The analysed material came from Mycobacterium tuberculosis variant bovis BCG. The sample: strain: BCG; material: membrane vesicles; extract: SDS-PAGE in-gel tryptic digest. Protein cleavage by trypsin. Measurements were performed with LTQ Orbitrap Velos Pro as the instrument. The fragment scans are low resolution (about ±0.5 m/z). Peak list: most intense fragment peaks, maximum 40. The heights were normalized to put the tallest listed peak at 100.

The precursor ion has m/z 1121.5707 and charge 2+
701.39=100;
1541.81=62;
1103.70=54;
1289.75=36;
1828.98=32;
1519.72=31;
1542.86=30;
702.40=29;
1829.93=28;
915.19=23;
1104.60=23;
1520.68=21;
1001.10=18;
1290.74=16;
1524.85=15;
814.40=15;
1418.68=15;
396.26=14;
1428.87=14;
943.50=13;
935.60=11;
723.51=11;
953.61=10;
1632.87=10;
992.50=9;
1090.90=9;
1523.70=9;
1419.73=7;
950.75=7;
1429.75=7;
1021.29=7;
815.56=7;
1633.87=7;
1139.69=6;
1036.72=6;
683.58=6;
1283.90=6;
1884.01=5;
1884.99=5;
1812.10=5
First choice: [Carbamidomethyl]-LATAPVITEWC[Carbamidomethyl]ELPTGSSPR (confidence 85%)
Precursor mass error: +7.5 ppm | Share of listed intensity explained: 96% | Cleavages seen: 13 of 19 | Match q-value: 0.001 | Neutral mass: 2241.127 Da
Interpreted peaks: 396.26 -> b4-H2O, 683.58 -> y7-H2O, 701.39 -> y7, 702.40 -> y7 M+1, 723.51 -> b7, 814.40 -> y8, 815.56 -> y8 M+1, 915.19 -> y16(2+), 935.60 -> b9-H2O, 943.50 -> y9, 950.75 -> y17(2+), 953.61 -> b9, 1001.10 -> y18(2+), 1036.72 -> y19(2+), 1103.70 -> y10, 1104.60 -> y10 M+1, 1139.69 -> b10, 1289.75 -> y11, 1290.74 -> y11 M+1, 1418.68 -> y12, 1419.73 -> y12 M+1, 1428.87 -> b12, 1429.75 -> b12 M+1, 1519.72 -> y13, 1520.68 -> y13 M+1, 1523.70 -> b13-H2O, 1524.85 -> b13-NH3, 1541.81 -> b13, 1542.86 -> b13 M+1, 1632.87 -> y14, 1633.87 -> y14 M+1, 1812.10 -> y16-NH3, 1828.98 -> y16, 1829.93 -> y16 M+1, 1884.01 -> b17, 1884.99 -> b17 M+1